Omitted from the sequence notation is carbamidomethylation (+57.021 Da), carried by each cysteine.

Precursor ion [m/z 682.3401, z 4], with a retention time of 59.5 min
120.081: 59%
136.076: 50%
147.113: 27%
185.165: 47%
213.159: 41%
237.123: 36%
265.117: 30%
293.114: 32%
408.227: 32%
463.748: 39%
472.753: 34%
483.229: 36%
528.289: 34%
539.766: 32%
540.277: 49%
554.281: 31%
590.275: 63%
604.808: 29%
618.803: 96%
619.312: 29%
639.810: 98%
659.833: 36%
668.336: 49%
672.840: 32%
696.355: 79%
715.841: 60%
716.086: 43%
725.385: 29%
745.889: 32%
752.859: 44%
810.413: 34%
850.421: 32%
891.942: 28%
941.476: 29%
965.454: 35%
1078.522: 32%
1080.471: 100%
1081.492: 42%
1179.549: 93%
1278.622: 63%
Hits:
* QKRDPAFTYEVIVVDDGSKDQTSK: 0.90
PTMs: none
Elemental formula: C118H188N32O42
Monoisotopic mass: 2725.3559 Da
Share of listed intensity explained: 73%
Bonds covered: 11 of 23
Protein's organism: Homo sapiens
Precursor neutral mass: 2725.331 Da
Peak labels:
b2-H2O 2+: 120.081
Y immonium: 136.076
y1: 147.113
internal VI-CO: 185.165
internal VI: 213.159
internal TY-CO: 237.123
internal TY: 265.117
internal YE: 293.114
b8-H2O 2+: 463.748
b8 2+: 472.753
y9 2+: 483.229
b4: 528.289
b9 2+: 554.281
y11 2+: 590.275
b10 2+: 618.803
y12 2+: 639.810
b11-NH3 2+: 659.833
b11 2+: 668.336
y13 2+: 696.355
y14 2+: 745.889
y15 2+: 810.413
y8: 850.421
y16 2+: 891.942
y9: 965.454
y10: 1080.471
y11: 1179.549
y12: 1278.622

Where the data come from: Sample: Homo sapiens. Digested with trypsin. Fragmentation mode: HCD.